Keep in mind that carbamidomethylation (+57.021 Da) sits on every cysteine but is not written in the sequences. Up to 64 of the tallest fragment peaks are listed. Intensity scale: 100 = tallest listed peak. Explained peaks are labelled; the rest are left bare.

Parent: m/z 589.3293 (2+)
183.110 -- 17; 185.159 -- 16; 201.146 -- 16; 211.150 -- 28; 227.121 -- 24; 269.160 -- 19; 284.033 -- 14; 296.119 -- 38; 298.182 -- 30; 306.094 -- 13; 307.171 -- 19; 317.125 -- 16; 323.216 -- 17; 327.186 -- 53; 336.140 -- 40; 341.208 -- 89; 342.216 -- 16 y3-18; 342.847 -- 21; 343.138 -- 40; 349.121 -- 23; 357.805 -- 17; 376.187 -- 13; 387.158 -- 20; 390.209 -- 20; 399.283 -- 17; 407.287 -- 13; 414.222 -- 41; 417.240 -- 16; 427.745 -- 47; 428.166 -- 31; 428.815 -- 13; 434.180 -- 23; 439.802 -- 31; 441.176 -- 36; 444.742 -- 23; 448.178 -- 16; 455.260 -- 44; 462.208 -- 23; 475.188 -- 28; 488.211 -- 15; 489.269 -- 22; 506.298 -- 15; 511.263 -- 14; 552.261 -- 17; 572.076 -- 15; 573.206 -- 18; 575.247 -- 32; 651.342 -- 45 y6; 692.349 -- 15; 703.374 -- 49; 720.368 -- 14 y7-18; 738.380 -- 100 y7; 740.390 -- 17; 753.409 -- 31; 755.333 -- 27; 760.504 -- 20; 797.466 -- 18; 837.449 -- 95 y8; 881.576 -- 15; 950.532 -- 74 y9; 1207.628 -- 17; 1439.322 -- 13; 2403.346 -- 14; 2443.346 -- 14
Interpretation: INIVSAYGNVK
Conf.: 0.99
Alternative assignments: none in contention
Modifications: none | Molecular formula: C53H88N14O16 | Mass error: -5.3 ppm | Intensity explained: 20% | Observed mass: 1176.644 Da | Residues the ladder does not order: I1-N2, A6-K11

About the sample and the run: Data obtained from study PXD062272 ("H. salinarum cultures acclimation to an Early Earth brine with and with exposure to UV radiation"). The origin of the sample is Halobacterium salinarum NRC-1. The study tests whether acclimation of Halobacterium salinarum to Early Earth and Mars analogue brines changes cell envelope composition and affects how well envelope proteins survive UV irradiation in brine. Cell envelope extracts from control and brine-acclimated cultures were incubated in a chaotropic brine (E2), with or without UV exposure, and their proteins were profiled by LC-MS/MS. Sample details: strain: NRC-1; material: cell envelope extract; extract: cell envelope proteins, tryptic digest. enzyme=trypsin. Which instrument? maXis.